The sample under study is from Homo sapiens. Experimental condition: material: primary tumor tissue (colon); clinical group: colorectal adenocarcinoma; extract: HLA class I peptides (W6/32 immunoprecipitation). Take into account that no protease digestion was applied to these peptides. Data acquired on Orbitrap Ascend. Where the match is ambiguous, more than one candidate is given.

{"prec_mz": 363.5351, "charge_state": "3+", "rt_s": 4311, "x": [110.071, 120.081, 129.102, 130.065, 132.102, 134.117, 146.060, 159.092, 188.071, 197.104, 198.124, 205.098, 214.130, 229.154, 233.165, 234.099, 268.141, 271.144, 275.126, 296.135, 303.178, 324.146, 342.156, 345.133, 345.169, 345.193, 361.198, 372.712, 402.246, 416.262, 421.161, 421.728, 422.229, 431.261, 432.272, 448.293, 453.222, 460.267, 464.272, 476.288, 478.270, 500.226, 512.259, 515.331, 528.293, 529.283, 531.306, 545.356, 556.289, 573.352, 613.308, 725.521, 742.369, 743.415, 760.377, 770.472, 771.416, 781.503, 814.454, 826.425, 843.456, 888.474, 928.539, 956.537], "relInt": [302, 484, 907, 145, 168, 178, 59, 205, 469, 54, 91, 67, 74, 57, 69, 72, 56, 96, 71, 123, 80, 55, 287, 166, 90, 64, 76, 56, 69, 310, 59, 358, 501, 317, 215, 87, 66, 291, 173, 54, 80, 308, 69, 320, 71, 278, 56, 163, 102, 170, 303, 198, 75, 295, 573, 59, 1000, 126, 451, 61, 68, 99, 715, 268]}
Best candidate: LSKFLGTHW
Confidence: 0.99
Modifications: none | Theoretical neutral mass: 1087.5815 Da | Matched intensity: 23% | Cleavages seen: 6 of 8 | From protein: Platelet-activating factor acetylhydrolase (PLA2G7, Q13093) | Residues: 107-115 | Precursor neutral mass: 1087.583 Da | Order not fixed by the main ion series: L1-S2, G6-T7
Fragment assignments: 205.10 y1; 342.16 y2; 500.23 y4; 613.31 y5; 760.38 y6; 888.47 y7; 476.29 b4; 324.15 y2-H2O; 742.37 y6-H2O; 448.29 a4; 296.14 internal GTH; 110.07 imm. H; 120.08 imm. F; 159.09 imm. W